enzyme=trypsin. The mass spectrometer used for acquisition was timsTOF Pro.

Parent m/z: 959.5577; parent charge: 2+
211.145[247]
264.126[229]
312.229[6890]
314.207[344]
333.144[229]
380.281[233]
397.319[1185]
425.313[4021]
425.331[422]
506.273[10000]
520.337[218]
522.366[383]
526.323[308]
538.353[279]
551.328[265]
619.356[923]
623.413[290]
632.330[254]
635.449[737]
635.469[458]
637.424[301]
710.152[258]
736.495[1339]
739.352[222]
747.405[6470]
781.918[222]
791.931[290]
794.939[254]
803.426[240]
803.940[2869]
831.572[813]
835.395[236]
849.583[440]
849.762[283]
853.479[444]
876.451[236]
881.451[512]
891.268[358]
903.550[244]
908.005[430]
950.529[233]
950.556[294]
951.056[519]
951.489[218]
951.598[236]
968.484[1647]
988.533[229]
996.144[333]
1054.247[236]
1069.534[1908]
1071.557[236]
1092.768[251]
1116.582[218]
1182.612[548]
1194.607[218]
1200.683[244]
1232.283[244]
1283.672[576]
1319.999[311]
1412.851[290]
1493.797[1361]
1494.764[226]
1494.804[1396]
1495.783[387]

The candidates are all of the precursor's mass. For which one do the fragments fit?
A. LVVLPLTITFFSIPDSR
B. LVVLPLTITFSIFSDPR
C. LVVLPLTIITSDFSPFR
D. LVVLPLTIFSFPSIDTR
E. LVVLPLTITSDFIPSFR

E, that is, LVVLPLTITSDFIPSFR.

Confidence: secure, 99%
Fragment matches: y4 (506.273), y5 (619.356), y7 (881.451), y8 (968.484), y9 (1069.534), y10 (1182.612), y11 (1283.672), y13 (1493.797), y13²⁺ (747.405), y14²⁺ (803.940), y15²⁺ (853.479), b3 (312.229), b4 (425.313), b5 (522.366), b6 (635.449), b7 (736.495), b8 (849.583), b13 (1412.851), y14-H2O²⁺ (794.939), b8-H2O (831.572), a4 (397.319), prec-H2O²⁺ (950.556), LP internal (211.145), PLTIT internal (526.323), prec-H2O²⁺ 13C (951.056), y13 13C (1494.804)